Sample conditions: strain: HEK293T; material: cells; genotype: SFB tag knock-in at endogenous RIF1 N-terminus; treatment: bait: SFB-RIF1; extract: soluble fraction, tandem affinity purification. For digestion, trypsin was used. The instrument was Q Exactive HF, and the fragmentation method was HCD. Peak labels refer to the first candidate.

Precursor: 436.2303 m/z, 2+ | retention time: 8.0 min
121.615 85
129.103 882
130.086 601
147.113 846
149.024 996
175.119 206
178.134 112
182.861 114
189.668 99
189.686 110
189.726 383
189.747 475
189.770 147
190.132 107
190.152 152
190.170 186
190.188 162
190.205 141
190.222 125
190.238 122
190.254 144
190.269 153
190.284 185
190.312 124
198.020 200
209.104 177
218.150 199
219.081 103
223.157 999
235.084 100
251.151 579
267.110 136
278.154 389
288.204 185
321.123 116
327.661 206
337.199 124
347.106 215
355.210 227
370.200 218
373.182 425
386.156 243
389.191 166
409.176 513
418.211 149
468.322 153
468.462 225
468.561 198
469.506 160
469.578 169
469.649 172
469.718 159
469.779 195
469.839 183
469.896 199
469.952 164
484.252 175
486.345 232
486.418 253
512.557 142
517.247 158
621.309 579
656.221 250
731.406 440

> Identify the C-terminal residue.
K, that is, lysine.

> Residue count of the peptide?
It contains 7 residues.

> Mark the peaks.
147.113: y1 +K, 218.150: y2 +A, 355.210: y3 +H, 484.252: y4 +E, 621.309: y5 +H, 251.151: b2 +HI, 517.247: b4 +HE, 327.661: b5^2 +H, 129.103: y1-H2O, 130.086: y1-NH3, 337.199: y3-H2O, 370.200: b3-H2O, 223.157: a2

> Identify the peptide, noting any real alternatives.
1) HIHEHAK - 0.98

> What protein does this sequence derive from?
Ubiquitin carboxyl-terminal hydrolase 22 (USP22, Q9UPT9), residues 89 to 95.

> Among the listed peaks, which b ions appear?
b2, b4 and b5.

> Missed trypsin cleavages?
No, none.